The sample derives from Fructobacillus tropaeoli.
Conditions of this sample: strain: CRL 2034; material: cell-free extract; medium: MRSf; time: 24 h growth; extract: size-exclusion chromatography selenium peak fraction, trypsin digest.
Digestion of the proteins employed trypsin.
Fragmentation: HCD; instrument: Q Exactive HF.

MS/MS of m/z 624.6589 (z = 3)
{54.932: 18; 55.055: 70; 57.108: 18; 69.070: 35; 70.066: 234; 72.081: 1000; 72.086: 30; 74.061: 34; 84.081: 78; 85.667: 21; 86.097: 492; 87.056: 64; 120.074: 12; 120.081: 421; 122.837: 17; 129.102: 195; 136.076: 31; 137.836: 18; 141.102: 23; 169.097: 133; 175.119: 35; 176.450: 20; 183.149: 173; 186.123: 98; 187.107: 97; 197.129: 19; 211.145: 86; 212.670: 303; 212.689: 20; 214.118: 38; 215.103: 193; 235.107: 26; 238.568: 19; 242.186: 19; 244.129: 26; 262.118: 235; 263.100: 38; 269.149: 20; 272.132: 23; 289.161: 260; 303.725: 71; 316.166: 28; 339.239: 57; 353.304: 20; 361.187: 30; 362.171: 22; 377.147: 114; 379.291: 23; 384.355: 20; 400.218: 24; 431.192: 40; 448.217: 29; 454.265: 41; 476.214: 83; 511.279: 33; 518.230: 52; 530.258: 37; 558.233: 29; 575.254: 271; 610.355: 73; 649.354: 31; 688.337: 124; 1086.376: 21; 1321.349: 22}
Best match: VDFNVPIKDGVIGNDNR
Confidence: very high
Modifications: none
Chemical formula: C81H130N24O27
Calculated mass: 1870.9537 Da
Matched intensity: 75%
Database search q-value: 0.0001
Source protein: Phosphoglycerate kinase (pgk, A0A3F3H4C0)
Position in protein: 20-36
Organism: Fructobacillus tropaeoli
Neutral mass: 1870.955 Da
Marked peaks: 70.066 = P immonium, 72.081 = V immonium, 84.081 = K-NH3 immonium, 86.097 = L/I immonium, 87.056 = N immonium, 120.081 = F immonium, 175.119 = y1, 183.149 = internal PI-CO, 186.123 = internal NV-CO, 187.107 = a2, 197.129 = internal VP, 211.145 = internal PI, 214.118 = internal NV, 215.103 = b2, 242.186 = internal IK, 244.129 = internal KD, 262.118 = internal FN, 272.132 = y2-NH3, 289.161 = y2, 339.239 = internal PIK, 361.187 = internal FNV, 362.171 = b3, 377.147 = internal DFN, 400.218 = internal KDGV, 448.217 = a4, 454.265 = internal PIKD, 476.214 = b4, 518.230 = y4, 575.254 = y5, 610.355 = internal PIKDGV, 688.337 = y6